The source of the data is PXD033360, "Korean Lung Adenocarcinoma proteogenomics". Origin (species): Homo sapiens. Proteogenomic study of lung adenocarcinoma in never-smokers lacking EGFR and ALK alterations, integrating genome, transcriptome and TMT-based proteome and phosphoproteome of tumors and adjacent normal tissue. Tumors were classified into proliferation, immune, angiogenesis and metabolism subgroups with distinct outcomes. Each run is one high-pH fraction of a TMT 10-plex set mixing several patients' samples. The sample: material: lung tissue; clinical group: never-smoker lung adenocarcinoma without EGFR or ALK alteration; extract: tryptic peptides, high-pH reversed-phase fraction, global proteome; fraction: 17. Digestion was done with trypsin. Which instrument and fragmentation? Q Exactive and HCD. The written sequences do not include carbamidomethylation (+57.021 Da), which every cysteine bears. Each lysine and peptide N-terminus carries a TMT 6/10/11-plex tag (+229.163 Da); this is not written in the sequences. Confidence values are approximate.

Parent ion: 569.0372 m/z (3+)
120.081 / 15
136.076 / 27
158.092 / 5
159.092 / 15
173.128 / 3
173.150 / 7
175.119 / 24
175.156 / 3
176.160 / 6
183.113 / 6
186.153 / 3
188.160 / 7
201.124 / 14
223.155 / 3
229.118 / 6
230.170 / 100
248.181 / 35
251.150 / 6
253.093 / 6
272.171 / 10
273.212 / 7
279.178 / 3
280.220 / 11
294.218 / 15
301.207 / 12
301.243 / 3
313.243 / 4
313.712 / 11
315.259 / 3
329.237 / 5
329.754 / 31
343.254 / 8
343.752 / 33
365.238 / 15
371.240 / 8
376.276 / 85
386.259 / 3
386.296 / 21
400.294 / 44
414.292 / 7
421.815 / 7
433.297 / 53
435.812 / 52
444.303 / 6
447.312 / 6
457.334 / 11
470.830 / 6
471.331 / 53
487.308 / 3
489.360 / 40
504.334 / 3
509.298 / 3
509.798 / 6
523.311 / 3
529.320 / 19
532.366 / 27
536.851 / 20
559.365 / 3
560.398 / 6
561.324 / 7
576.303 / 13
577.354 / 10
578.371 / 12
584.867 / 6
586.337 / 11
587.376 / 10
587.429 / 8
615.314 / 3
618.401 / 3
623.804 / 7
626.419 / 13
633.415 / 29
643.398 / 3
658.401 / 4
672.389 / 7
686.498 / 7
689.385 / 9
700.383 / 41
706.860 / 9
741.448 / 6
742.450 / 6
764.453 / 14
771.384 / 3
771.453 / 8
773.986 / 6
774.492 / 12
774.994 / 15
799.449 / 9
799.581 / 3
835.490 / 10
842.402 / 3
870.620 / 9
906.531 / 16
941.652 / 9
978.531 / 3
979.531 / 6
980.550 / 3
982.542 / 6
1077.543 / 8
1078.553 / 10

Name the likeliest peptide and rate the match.
KVIAAMTVGK, 99%

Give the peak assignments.
230.170 cleaved tag; 294.218 b1++; 343.752 b2++; 376.276 y1+; 400.294 b3++; 433.297 y2+; 435.812 b4++; 471.331 b5++; 532.366 y3+; 536.851 b6++; 578.371 b7-H2O++; 587.376 b7++; 587.429 b1+; 633.415 y4+; 686.498 b2+; 764.453 y5+; 799.581 b3+; 835.490 y6+; 870.620 b4+; 906.531 y7+; 941.652 b5+

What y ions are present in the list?
y1, y2, y3, y4, y5, y6 and y7.